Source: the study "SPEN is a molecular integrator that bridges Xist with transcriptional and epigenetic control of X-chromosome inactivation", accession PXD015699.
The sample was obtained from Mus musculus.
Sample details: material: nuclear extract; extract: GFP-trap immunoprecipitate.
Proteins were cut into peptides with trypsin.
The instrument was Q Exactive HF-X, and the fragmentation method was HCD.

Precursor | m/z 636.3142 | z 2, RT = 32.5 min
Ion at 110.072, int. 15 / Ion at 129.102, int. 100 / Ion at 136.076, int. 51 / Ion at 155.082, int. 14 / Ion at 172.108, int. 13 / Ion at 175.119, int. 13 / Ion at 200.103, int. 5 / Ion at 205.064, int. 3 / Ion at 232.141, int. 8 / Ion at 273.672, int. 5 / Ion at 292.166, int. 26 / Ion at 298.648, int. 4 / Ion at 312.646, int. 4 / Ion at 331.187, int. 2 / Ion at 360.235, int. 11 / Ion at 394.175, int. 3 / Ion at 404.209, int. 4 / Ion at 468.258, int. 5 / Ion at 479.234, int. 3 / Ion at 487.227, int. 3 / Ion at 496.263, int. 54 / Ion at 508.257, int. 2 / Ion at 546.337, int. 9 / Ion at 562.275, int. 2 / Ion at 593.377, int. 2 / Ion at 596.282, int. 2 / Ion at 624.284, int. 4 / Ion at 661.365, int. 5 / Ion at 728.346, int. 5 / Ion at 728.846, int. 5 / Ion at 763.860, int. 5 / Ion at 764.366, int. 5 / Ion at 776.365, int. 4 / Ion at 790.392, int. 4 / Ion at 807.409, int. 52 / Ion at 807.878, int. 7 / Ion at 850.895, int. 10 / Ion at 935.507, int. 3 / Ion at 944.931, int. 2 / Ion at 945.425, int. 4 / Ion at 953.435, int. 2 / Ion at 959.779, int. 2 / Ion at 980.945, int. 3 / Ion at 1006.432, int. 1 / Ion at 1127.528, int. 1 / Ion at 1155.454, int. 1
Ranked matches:
* (ac)-MYKPVDPHSR (prob. 0.99)
Modified residues: acetylation on the N-terminus
Formula: C56H86N16O16S
Theoretical neutral mass: 1270.6128 Da
Precursor mass error: +0.8 ppm
Backbone bonds with an ion: 5 of 9
Neutral mass: 1270.614 Da
Residues whose order the peaks leave open: M1-Y2, V5-D6, P7-S9
Interpreted peaks: immonium H (110.072); immonium Y (136.076); y1 (175.119); int(YK) (292.166); y7++ (404.209); y8++ (468.258); y4-NH3 (479.234); y4 (496.263); b4 (562.275); b6 (776.365); y7-NH3 (790.392); y7 (807.409); y8 (935.507)